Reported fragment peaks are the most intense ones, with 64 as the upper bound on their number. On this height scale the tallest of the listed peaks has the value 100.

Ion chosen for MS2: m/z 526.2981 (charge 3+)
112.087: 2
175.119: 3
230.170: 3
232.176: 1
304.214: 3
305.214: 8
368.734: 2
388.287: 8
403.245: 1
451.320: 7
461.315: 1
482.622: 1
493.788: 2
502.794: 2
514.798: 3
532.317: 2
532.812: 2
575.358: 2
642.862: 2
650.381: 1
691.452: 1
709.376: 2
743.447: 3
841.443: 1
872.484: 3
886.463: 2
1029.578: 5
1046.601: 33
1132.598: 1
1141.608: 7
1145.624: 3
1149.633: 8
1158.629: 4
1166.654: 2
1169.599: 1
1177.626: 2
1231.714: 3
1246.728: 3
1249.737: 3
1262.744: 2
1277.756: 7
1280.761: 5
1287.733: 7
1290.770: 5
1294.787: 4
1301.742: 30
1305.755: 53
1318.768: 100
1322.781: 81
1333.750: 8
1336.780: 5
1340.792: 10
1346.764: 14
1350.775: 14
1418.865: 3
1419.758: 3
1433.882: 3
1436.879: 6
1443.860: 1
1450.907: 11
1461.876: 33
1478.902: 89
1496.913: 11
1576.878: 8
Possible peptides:
#1 [TMTpro]-RNVS[Phospho]ERK[TMTpro] 0.90
Modified residues: a TMTpro tag on the N-terminus, phosphorylation on S4 and a TMTpro tag on K7
Calculated mass: 1575.8743 Da
Explained intensity: 6%
Protein: Pleckstrin and Sec7 domain containing 3 (Psd3, A0A8I5Y8H6)
Location: 1276-1282
Organism: Rattus norvegicus
Peak annotations:
112.087	immonium R-NH3
304.214	y2++
305.214	whole tag
368.734	y3++
403.245	y4-H3PO4++
451.320	y1+
461.315	b1+
514.798	b6-H3PO4++
575.358	b2+
743.447	b4-H3PO4+
872.484	b5-H3PO4+
1576.878	precursor+

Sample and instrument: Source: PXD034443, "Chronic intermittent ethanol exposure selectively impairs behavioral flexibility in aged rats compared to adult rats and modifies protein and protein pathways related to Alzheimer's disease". Source organism: Rattus norvegicus. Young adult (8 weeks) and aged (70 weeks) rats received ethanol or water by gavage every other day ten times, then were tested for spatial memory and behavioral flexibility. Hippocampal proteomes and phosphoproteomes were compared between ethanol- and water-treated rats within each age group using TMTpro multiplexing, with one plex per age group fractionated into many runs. Sample conditions: material: hippocampus; time: aged (70 weeks old at start); extract: phosphopeptide enrichment; tmt mix: ethanol gavage and water gavage rats; fraction: 11. The proteins were cleaved with trypsin. The measurements were made on Q Exactive HF.